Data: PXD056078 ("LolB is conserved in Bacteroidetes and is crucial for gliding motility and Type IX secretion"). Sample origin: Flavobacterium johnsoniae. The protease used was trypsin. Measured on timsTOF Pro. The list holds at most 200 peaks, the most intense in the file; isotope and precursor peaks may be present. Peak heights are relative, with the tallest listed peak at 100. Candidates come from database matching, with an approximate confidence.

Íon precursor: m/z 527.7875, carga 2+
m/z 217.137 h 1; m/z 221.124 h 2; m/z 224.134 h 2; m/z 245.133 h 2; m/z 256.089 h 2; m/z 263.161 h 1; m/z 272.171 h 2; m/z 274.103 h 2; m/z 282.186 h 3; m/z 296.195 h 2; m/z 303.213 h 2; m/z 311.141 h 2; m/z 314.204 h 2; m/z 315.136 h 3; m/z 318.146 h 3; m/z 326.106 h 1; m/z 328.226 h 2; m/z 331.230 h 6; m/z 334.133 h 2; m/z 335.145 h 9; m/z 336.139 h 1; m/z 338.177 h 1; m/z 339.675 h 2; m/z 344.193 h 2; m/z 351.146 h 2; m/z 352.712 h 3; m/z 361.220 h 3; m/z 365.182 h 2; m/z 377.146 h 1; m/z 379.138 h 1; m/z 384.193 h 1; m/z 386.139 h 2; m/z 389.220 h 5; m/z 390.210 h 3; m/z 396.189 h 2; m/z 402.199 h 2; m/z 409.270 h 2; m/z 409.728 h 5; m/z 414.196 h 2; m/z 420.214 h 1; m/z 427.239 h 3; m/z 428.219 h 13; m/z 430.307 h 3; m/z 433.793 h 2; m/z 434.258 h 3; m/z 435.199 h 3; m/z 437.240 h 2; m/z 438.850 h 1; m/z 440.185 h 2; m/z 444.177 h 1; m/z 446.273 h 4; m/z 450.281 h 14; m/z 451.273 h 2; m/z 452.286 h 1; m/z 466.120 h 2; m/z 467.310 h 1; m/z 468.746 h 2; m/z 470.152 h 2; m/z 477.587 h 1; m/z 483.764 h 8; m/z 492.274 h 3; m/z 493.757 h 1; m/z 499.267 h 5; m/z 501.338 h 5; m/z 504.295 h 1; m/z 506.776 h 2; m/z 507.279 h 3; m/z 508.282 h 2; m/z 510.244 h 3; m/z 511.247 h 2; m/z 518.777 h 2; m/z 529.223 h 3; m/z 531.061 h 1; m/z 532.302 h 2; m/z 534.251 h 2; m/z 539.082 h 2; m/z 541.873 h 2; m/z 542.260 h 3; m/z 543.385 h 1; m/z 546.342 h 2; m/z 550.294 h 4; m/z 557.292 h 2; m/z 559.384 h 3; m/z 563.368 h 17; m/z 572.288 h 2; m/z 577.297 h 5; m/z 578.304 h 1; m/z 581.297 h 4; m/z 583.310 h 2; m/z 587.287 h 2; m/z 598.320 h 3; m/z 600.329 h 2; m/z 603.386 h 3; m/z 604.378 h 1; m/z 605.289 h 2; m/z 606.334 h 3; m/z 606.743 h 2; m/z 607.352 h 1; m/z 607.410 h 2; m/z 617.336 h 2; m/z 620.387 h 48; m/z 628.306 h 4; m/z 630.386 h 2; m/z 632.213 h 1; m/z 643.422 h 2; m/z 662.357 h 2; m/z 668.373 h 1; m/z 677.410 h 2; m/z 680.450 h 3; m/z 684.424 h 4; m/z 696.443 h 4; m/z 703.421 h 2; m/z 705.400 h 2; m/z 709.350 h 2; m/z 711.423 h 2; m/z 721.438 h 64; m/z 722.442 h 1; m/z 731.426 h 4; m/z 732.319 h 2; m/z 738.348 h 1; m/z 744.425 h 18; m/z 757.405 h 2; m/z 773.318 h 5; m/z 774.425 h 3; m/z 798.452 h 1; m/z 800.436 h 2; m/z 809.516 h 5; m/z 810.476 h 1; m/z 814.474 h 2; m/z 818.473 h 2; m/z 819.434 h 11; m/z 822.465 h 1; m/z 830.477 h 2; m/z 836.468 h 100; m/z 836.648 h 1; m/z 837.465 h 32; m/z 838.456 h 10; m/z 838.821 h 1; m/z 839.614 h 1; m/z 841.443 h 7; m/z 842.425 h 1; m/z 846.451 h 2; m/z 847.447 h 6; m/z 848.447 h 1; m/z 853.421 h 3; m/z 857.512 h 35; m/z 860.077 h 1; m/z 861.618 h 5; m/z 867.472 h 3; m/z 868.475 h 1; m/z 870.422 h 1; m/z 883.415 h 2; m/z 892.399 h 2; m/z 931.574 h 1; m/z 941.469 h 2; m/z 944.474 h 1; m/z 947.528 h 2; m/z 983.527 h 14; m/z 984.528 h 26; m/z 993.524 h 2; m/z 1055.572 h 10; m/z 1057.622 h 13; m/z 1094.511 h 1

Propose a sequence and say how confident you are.
AFDTGLFKR (prob. 0.99)

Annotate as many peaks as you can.
303.213 y(2)+
450.281 y(3)+
563.368 y(4)+
282.186 y(4)++
620.387 y(5)+
721.438 y(6)+
361.220 y(6)++
836.468 y(7)+
983.527 y(8)+
605.289 b(6)+
546.342 y(4)-NH3+
703.421 y(6)-H2O+
819.434 y(7)-NH3+
409.728 y(7)-H2O++
587.287 b(6)-H2O+
577.297 a(6)+
518.777 parent-H2O++
274.103 int DTG
446.273 int GLFK
578.304 a(6)+ M+1
722.442 y(6)+ M+1
837.465 y(7)+ M+1